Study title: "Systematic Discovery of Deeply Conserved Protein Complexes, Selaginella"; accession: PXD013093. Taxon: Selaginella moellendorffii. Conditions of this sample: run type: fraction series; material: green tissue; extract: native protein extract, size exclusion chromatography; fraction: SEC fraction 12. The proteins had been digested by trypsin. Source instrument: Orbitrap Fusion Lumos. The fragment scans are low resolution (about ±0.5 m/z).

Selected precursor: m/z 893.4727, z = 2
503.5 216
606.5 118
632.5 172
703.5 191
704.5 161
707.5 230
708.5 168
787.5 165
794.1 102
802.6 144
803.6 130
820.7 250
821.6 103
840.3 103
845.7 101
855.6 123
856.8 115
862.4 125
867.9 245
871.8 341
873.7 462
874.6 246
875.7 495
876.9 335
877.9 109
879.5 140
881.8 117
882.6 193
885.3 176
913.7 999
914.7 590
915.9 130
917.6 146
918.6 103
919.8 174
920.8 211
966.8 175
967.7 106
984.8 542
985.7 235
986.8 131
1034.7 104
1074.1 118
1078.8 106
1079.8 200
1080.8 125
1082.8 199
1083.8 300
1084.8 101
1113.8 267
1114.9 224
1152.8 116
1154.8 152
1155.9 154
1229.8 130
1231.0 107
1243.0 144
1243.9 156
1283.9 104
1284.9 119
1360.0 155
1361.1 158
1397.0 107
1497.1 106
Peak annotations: 503.5 (y4), 632.5 (y5), 703.5 (y6), 913.7 (y8), 984.8 (y9), 1113.8 (y10), 1243.0 (y11), 802.6 (b6), 873.7 (b7), 1083.8 (b9), 1154.8 (b10), 1283.9 (b11), 1397.0 (b12), 855.6 (b7-H2O), 874.6 (b7 13C), 914.7 (y8 13C), 985.7 (y9 13C), 1084.8 (b9 13C), 1114.9 (y10 13C)
Interpretation: VLLW(+31.99)EEAPIAEITNR
Chance of being right: 0.85
Mods: dioxidation on W4
Elemental formula: C80H128N20O26
Precursor mass error: -0.0 ppm
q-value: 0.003
Order taken from the database: V1-W4, P8-I9, T13-R15